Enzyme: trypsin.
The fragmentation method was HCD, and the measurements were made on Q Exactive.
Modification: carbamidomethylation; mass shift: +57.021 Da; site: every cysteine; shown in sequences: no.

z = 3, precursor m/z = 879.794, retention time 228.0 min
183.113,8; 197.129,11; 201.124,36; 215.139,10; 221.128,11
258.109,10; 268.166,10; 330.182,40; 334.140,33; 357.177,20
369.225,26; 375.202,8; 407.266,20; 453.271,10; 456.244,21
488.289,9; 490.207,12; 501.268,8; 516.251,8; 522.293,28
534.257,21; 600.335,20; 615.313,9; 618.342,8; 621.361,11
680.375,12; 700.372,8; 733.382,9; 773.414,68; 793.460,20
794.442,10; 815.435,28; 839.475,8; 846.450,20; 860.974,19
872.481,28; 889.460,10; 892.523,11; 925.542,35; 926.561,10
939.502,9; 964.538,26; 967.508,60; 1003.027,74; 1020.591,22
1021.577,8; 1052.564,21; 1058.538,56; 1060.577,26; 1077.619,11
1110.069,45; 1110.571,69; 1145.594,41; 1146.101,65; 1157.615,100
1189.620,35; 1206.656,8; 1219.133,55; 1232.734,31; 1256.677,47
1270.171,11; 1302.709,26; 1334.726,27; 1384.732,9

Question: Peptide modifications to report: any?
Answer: No, nothing to report.

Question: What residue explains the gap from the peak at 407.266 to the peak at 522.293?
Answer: Delta = 115.027; match: aspartate (D) (residue mass 115.027).

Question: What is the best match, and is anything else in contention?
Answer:
1. VTFADVAGVDEAKQELTEIVDFLK (0.99)

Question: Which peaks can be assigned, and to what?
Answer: 1003.027 -> y18 2+; 1110.571 -> y20 2+ 13C; 1146.101 -> y21 2+ 13C; 967.508 -> y17 2+; 1058.538 -> b20 2+; 1219.133 -> y22 2+; 1110.069 -> y20 2+; 1145.594 -> y21 2+; 330.182 -> b3-H2O; 201.124 -> b2; 334.140 -> internal FAD; 522.293 -> y4; 1334.726 -> y11; 964.538 -> y8; 1052.564 -> y19 2+; 534.257 -> b5; 407.266 -> y3; 357.177 -> internal ADVA; 1077.619 -> y9; 197.129 -> internal LT-H2O; 621.361 -> y5; 889.460 -> y15 2+; 258.109 -> internal QE; 215.139 -> internal LT; 615.313 -> b6-H2O; 183.113 -> b2-H2O; 516.251 -> b5-H2O; 1206.656 -> y10